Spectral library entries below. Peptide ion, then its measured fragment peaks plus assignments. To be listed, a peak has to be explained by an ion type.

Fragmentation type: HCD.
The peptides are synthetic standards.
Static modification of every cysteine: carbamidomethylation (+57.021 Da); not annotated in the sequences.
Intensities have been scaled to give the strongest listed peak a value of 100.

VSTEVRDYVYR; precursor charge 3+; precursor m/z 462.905
{159.113, 7.4%} a(2)
{175.119, 1.2%} y(1)
{187.108, 6.6%} b(2)
{485.759, 9.6%} y(7)++
{550.280, 7.3%} y(8)++
{600.315, 1.7%} y(4)
{600.804, 58.5%} y(9)++
{635.315, 5.0%} y(10)-H2O++
{644.319, 100.0%} y(10)++
Chance of being right: 99%

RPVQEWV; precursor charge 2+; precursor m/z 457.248
{118.086, 30.7%} y(1)
{159.092, 45.0%} imm W
{254.161, 7.5%} b(2)
{298.118, 5.1%} int. EW-H2O
{304.165, 20.7%} y(2)
{305.669, 4.9%} b(5)++
{316.129, 3.8%} int. EW
{353.229, 10.4%} b(3)
{389.704, 5.6%} b(6)-H2O++
{390.199, 3.8%} b(6)-NH3++
{398.709, 52.9%} b(6)++
{415.198, 2.6%} y(3)-H2O
{433.209, 2.1%} y(3)
{448.242, 9.6%} parent-H2O++
{448.742, 10.0%} parent-H2O++ iso1
{481.288, 17.6%} b(4)
{543.254, 2.7%} y(4)-H2O
{561.264, 2.1%} y(4)
{610.331, 100.0%} b(5)
{779.386, 2.7%} b(6)-NH3
{796.410, 71.6%} b(6)
Chance of being right: 99%